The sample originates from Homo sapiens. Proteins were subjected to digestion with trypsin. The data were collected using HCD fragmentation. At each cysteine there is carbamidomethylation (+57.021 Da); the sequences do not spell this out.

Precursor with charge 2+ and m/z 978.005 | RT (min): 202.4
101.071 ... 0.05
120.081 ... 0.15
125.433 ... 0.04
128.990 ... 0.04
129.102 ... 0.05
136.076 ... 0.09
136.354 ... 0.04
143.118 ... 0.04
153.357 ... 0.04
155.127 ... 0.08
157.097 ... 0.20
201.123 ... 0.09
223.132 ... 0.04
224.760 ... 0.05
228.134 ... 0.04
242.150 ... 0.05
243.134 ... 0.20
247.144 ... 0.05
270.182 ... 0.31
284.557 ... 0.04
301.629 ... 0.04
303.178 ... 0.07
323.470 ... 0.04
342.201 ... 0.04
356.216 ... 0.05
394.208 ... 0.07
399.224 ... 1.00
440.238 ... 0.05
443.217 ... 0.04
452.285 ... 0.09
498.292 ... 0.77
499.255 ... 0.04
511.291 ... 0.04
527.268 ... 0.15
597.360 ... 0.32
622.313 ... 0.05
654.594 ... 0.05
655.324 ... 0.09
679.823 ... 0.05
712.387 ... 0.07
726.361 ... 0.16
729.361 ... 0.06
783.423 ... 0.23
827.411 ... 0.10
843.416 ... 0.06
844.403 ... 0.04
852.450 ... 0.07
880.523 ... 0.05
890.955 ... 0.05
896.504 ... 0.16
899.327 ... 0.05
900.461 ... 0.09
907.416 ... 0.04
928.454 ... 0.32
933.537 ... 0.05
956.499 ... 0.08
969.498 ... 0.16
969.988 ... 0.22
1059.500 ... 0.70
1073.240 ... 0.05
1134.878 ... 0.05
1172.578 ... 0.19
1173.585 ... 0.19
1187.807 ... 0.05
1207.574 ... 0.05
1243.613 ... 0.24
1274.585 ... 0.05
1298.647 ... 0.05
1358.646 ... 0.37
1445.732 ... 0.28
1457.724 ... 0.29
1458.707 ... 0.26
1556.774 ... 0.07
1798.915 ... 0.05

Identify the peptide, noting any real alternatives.
[Carbamyl]-IIEVVDAIMTTAQSHQR
Certainty: 99%

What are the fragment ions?
399.224 [b3]; 498.292 [b4]; 1059.500 [y9]; 1358.646 [y12]; 597.360 [b5]; 928.454 [y8]; 270.182 [b2]; 1457.724 [y13]; 1243.613 [y11]; 783.423 [b7]; 157.097 [b1]; 243.134 [int(IE)]; 1173.585 [y10 isotope]; 1172.578 [y10]; 726.361 [y6]; 969.498 [precursor-NH3++]; 896.504 [b8]; 527.268 [y4]; 827.411 [y7]; 655.324 [y5]; 712.387 [b6]; 303.178 [y2]; 1556.774 [y14]; 843.416 [y15++]; 729.361 [y13++]; 890.955 [b16++]; 440.238 [y3]; 679.823 [y12++]; 1798.915 [y16]; 622.313 [y11++]; 101.071 [immonium Q]; 129.102 [a1]; 342.201 [int(IEV)]

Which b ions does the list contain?
b1, b2, b3, b4, b5, b6, b7, b8 and b16.